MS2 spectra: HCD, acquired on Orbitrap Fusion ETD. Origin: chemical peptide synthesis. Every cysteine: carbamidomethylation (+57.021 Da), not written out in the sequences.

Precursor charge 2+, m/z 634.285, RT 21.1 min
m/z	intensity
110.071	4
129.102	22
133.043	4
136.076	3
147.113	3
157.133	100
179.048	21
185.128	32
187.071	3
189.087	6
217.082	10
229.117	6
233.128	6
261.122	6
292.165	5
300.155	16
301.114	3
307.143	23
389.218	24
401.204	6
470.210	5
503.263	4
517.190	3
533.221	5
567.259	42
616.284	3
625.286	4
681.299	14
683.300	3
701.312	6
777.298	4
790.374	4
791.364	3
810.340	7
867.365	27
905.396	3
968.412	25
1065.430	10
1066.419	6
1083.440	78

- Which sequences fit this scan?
  AIDTGENPYKC, firm

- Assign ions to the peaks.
  imm C(cam) at 133.043, imm Y at 136.076, a_2 at 157.133, y_1 at 179.048, b_2 at 185.128, int. GE at 187.071, int. DT-CO at 189.087, int. DT at 217.082, int. ID at 229.117, int. PY-CO at 233.128, int. PY at 261.122, int. YK at 292.165, b_3 at 300.155, int. GEN at 301.114, y_2 at 307.143, int. PYK at 389.218, b_4 at 401.204, y_3 at 470.210, int. NPYK at 503.263, y_9-H2O++ at 533.221, y_4 at 567.259, y_5 at 681.299, b_7-H2O at 683.300, b_7 at 701.312, y_6 at 810.340, y_7 at 867.365, y_8 at 968.412, y_9-H2O at 1065.430, y_9-NH3 at 1066.419, y_9 at 1083.440

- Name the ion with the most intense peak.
  m/z 157.133 is labelled a_2, which refers to the first 2 residues (AI), charge 1+, minus CO.

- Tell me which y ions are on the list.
  y1, y2, y3, y4, y5, y6, y7, y8 and y9.

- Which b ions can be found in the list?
  b2, b3, b4 and b7.

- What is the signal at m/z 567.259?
  The annotation at m/z 567.259 is y_4, which stands for the last 4 residues (PYKC), charge 1+.